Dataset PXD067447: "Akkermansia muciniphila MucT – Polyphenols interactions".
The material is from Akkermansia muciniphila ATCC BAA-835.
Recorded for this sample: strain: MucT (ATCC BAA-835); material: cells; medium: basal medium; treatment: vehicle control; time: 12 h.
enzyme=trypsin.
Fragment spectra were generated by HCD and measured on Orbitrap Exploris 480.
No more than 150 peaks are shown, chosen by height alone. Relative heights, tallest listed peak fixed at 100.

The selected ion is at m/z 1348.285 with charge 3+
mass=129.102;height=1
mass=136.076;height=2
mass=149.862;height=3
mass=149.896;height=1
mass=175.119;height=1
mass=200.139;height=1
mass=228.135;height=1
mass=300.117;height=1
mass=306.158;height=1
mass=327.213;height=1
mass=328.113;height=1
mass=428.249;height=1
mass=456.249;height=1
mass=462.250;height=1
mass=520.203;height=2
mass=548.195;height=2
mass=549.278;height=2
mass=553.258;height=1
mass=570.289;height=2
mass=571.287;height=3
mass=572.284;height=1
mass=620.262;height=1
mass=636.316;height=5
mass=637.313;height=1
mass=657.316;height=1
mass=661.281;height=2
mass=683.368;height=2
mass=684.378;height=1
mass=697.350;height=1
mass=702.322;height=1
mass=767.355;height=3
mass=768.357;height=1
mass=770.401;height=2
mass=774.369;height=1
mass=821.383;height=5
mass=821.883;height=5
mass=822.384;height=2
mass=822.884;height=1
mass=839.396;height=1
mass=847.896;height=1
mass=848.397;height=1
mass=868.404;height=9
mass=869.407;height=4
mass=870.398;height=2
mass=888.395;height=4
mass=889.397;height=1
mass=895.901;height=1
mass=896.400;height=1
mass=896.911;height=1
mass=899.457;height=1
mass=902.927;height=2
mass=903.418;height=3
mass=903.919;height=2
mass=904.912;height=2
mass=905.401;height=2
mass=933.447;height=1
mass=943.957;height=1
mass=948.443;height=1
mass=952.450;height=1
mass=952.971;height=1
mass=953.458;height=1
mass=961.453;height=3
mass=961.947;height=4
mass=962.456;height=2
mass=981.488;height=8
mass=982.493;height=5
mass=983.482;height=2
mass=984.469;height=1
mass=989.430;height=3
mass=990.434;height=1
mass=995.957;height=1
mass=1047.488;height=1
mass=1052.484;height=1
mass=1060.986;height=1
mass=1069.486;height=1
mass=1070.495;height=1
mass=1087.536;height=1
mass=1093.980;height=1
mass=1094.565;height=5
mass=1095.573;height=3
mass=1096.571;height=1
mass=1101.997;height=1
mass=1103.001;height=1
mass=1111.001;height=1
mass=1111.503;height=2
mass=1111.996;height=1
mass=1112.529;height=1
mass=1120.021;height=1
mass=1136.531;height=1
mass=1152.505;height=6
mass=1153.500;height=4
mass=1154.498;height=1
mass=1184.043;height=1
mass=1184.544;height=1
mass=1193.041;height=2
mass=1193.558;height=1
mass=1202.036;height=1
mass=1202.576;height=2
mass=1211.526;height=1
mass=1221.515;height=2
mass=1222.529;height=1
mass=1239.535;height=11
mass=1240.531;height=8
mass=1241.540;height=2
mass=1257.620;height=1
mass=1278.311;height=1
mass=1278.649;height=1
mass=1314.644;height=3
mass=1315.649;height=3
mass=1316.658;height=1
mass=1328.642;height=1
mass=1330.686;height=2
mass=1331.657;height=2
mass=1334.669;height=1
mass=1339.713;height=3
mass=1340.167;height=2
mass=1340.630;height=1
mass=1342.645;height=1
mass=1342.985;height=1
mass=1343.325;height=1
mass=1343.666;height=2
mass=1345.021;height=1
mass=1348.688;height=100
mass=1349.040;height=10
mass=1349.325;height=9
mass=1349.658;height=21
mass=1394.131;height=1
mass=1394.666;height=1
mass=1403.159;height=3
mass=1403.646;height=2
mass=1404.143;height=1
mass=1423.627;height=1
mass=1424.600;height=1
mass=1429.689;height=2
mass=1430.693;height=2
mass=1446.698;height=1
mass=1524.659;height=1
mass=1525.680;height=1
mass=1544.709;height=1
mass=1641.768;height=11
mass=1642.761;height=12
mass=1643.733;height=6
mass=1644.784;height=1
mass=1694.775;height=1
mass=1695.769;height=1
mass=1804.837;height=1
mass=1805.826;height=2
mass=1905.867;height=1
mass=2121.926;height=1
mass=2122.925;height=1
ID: GLREDMGETYSPSTGLNISETYPDDGYIITMSSGVMR
Reliability: almost certain, 99%
Chemical formula: C171H268N44O63S3; Theoretical neutral mass: 4041.8282 Da; Share of listed intensity explained: 47%; Backbone bonds with an ion: 29 of 36; Species: Akkermansia muciniphila; Neutral mass: 4041.833 Da; Order not shown by the fragments: G1-R3, G7-E8, P12-S13, G15-L16, S19-E20, G34-V35
Peaks accounted for: {"136.08": "imm(Y)", "175.12": "y1", "200.14": "internal LN-28", "228.14": "internal LN", "306.16": "y2", "327.21": "b3", "328.11": "internal PDD", "428.25": "internal LNIS", "456.25": "b4", "462.25": "y4", "549.28": "y5", "570.29": "internal PSTGLN", "571.29": "b5", "620.26": "b11^2", "636.32": "y6", "637.31": "y6 isotope", "661.28": "internal PDDGYI", "702.32": "b6", "767.36": "y7", "768.36": "y7 isotope", "821.38": "y15^2", "821.88": "y15^2 isotope", "822.38": "y15^2 2nd isotope", "822.88": "y15^2 3rd isotope", "847.90": "b16^2", "848.40": "b16^2 isotope", "868.40": "y8", "869.41": "y8 isotope", "888.40": "b8", "889.40": "b8 isotope", "895.90": "b17-18^2", "896.40": "b17-17^2", "902.93": "y16^2", "904.91": "b17^2", "952.45": "b18-18^2", "961.45": "b18^2", "961.95": "b18^2 isotope", "962.46": "b18^2 2nd isotope", "981.49": "y9", "982.49": "y9 isotope", "989.43": "b9", "990.43": "b9 isotope", "995.96": "b19-18^2", "1052.48": "y19-18^2", "1060.99": "b20-17^2", "1069.49": "b20^2", "1094.57": "y10", "1095.57": "y10 isotope", "1096.57": "y10 2nd isotope", "1111.00": "b21-18^2", "1111.50": "b21-17^2", "1112.00": "b21-17^2 isotope", "1120.02": "b21^2", "1152.51": "b10", "1153.50": "b10 isotope", "1154.50": "b10 2nd isotope", "1193.04": "b22-17^2", "1221.52": "b11-18", "1239.54": "b11", "1240.53": "b11 isotope", "1241.54": "b11 2nd isotope", "1257.62": "y11", "1314.64": "y12", "1315.65": "y12 isotope", "1316.66": "y12 2nd isotope", "1394.13": "y26-17^2", "1423.63": "b13", "1429.69": "y13", "1430.69": "y13 isotope", "1524.66": "b14", "1544.71": "y14", "1641.77": "y15", "1642.76": "y15 isotope", "1694.78": "b16", "1695.77": "b31-17^2", "1804.84": "y16", "1805.83": "y16 isotope", "1905.87": "y17", "2121.93": "y19", "2122.93": "y19 isotope"}